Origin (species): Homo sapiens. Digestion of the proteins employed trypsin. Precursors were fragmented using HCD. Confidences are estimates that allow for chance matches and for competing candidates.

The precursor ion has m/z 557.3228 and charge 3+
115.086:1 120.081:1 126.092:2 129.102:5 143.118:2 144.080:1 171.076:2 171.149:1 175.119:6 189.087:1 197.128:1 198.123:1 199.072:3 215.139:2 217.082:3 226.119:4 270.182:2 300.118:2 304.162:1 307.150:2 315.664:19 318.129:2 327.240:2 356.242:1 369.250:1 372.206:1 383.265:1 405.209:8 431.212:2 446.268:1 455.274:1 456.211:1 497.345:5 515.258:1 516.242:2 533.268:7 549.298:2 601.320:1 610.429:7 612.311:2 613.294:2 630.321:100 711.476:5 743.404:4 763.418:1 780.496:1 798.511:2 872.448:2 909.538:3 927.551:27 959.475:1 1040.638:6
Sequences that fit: {"(ac)-KVVKITSEIPQTER": "confident"}
Formula: C73H128N20O24
Mass error: +3.3 ppm
Source protein: SAP domain-containing ribonucleoprotein (SARNP, P82979)
Order not fixed by the main ion series: K1-V2
Fragment ions: 143.118 = a1; 171.076 = internal TS-H2O; 175.119 = y1; 189.087 = internal TS; 197.128 = internal IT-H2O; 198.123 = internal PQ-CO; 199.072 = internal SE-H2O; 215.139 = internal IT; 217.082 = internal SE; 226.119 = internal PQ; 270.182 = b2; 300.118 = internal TSE-H2O; 304.162 = y2; 307.150 = y5-NH3^2; 315.664 = y5^2; 318.129 = internal TSE; 327.240 = internal VVK; 356.242 = b6^2; 369.250 = b3; 372.206 = y6^2; 405.209 = y3; 431.212 = internal ITSE; 455.274 = b8-H2O^2; 456.211 = internal PQTE; 497.345 = b4; 515.258 = y4-H2O; 516.242 = y4-NH3; 533.268 = y4; 610.429 = b5; 612.311 = y5-H2O; 613.294 = y5-NH3; 630.321 = y5; 711.476 = b6; 743.404 = y6; 780.496 = b7-H2O; 798.511 = b7; 872.448 = y7; 909.538 = b8-H2O; 927.551 = b8; 959.475 = y8; 1040.638 = b9